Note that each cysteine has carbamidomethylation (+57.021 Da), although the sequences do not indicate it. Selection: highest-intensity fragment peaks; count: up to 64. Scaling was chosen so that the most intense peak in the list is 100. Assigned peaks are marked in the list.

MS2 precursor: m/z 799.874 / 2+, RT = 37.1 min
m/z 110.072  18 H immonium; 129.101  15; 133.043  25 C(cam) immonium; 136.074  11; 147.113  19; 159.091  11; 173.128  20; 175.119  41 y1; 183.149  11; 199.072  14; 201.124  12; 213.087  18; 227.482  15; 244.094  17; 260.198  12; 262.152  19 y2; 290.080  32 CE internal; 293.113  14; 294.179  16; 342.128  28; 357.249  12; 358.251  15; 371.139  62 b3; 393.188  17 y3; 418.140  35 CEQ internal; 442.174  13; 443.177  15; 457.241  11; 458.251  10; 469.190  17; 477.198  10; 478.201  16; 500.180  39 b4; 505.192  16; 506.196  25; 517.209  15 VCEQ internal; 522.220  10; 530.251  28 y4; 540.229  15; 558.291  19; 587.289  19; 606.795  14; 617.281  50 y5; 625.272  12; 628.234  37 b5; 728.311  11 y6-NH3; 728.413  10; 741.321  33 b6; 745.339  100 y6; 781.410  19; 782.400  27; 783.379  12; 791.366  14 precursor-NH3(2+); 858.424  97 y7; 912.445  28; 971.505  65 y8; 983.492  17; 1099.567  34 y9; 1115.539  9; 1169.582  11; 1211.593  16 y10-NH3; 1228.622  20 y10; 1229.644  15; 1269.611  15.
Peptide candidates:
1) [-17.0265]-QVCEQLIQSHMSR | 0.99
PTMs: cyclisation to pyroglutamate on the N-terminus; Elemental formula: C65H107N21O22S2; Calculated mass: 1597.7341 Da; Bonds covered: 10 of 12; Observed mass: 1597.733 Da; Residues whose order the peaks leave open: Q1-C3

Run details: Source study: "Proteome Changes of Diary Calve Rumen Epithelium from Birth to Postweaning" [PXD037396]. The sample was prepared from Bos taurus. Conditions of this sample: strain: Holstein; material: rumen epithelium. Protein cleavage by trypsin. MS2 spectra: HCD, acquired on Q Exactive HF.